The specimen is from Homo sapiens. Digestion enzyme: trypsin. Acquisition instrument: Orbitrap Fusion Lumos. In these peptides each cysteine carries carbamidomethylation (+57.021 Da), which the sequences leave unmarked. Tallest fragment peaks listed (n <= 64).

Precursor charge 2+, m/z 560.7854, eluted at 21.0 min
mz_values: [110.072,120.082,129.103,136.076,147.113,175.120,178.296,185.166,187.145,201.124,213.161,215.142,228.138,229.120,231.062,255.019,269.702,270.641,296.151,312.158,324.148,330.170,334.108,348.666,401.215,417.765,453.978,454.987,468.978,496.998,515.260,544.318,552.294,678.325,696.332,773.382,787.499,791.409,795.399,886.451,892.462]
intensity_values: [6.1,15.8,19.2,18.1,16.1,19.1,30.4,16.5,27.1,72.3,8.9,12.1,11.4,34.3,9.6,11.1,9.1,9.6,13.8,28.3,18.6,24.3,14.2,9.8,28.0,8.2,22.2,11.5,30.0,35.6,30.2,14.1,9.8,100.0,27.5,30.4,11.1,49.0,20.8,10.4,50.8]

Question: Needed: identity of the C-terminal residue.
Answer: Arginine, symbol R.

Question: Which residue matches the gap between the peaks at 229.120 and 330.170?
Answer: The gap amounts to 101.050; the matching residue is threonine (T) at residue mass 101.048.

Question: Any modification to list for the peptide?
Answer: No modifications to list.

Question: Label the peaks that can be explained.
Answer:
m/z 175.120: y_1 +R
m/z 401.215: y_3 +PE
m/z 515.260: y_4 +N
m/z 678.325: y_5 +Y
m/z 791.409: y_6 +L
m/z 892.462: y_7 +T
m/z 229.120: b_2 +DL
m/z 330.170: b_3 +T
m/z 312.158: b_3-H2O
m/z 201.124: a_2
m/z 187.145: int LT-CO
m/z 215.142: int LT
m/z 136.076: imm Y

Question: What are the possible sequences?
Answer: DLTLYNPER (99%)